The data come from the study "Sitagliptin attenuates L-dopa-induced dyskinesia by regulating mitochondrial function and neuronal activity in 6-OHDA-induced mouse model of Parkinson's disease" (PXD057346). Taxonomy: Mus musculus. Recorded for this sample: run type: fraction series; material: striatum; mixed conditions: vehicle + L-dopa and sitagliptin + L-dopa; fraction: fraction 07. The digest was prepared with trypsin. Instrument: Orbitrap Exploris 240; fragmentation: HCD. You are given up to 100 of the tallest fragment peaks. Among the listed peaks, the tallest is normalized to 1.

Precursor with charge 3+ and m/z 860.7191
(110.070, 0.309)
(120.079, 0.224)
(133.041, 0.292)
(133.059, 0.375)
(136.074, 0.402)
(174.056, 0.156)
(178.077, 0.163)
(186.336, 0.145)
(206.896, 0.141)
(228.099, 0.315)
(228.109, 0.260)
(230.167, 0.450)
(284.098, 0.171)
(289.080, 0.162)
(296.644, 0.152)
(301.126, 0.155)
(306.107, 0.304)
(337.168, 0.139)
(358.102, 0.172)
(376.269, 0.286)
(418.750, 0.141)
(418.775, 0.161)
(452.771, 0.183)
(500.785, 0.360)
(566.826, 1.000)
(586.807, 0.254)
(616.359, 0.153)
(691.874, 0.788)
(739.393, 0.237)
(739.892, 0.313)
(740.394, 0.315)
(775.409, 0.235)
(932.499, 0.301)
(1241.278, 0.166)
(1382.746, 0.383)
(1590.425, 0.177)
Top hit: (ac)-MDC(cam)YTANWNPLGDSAFYRK(tmt) [90%]
Intensity explained: 44% | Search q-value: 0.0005 | Protein match: Vacuolar protein sorting-associated protein 16 homolog (Vps16, Q920Q4) | Protein's organism: Mus musculus | Neutral mass: 2579.135 Da | Order not shown by the fragments: C3-N9, P10-L11, G12-D13, S14-R18
Fragment ions:
* 120.079 = F immonium
* 133.041 = C(cam) immonium
* 136.074 = Y immonium
* 174.056 = b1
* 230.167 = tag ion
* 289.080 = b2
* 376.269 = y1
* 500.785 = y6++
* 586.807 = y8++
* 691.874 = y10++
* 739.892 = y11-H2O++
* 740.394 = y11-H2O++ M+1
* 1382.746 = y10